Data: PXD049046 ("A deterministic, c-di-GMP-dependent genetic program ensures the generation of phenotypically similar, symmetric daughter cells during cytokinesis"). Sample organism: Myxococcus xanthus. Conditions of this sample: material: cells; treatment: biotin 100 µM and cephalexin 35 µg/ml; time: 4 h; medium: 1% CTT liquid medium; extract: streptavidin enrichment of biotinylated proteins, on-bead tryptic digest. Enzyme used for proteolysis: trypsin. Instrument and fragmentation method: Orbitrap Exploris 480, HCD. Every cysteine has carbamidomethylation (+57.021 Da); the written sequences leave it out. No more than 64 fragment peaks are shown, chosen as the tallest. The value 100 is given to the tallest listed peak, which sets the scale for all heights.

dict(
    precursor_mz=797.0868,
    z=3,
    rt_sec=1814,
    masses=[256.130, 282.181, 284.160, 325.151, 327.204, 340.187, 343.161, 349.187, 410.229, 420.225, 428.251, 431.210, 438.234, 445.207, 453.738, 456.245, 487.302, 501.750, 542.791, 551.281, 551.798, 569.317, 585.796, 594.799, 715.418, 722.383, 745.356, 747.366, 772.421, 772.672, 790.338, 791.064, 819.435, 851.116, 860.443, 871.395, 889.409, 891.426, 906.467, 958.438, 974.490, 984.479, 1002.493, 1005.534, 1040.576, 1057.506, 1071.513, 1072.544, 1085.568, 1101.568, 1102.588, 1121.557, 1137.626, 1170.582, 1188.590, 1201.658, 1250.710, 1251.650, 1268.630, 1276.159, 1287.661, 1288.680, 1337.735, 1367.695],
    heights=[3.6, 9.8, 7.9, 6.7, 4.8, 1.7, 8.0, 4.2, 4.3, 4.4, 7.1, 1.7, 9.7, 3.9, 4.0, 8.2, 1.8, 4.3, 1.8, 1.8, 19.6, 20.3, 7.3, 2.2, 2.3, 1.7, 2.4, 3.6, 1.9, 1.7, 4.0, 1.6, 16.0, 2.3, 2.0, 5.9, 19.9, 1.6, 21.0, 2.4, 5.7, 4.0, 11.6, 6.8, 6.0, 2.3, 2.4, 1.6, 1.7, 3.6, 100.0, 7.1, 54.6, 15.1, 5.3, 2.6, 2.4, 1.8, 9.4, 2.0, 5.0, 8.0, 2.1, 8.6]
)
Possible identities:
1. EKVSCDAVLVSVPVSPSFELAR (prob. 99%)
Elemental formula: C105H173N27O34S | Theoretical neutral mass: 2388.2359 Da | Mass error: +1.1 ppm | Share of listed intensity explained: 58% | Measured neutral mass: 2388.239 Da | Stretches of unproven order: E1-A7, S17-L20, A21-R22
Fragment assignments:
- 284.160: int SVP
- 340.187: b3-NH3
- 445.207: b8²⁺
- 453.738: y8²⁺
- 501.750: b9²⁺
- 542.791: y10-H2O²⁺
- 551.281: b10²⁺
- 551.798: y10²⁺
- 585.796: b11-H2O²⁺
- 594.799: b11²⁺
- 722.383: y6
- 790.338: b7
- 819.435: y7
- 871.395: b8-H2O
- 889.409: b8
- 906.467: y8
- 984.479: b9-H2O
- 1002.493: b9
- 1005.534: y9
- 1072.544: b20²⁺
- 1085.568: y10-NH3
- 1101.568: b10
- 1102.588: y10
- 1170.582: b11-H2O
- 1188.590: b11
- 1201.658: y11
- 1287.661: b12
- 1288.680: y12
- 1367.695: b13-NH3
Likely co-fragmented peptide: VQVFFNIDLNNSGK (2+), giving b3 327.204, y7 747.366, y8 860.443, y9 974.490, y10 1121.557, y11 1268.630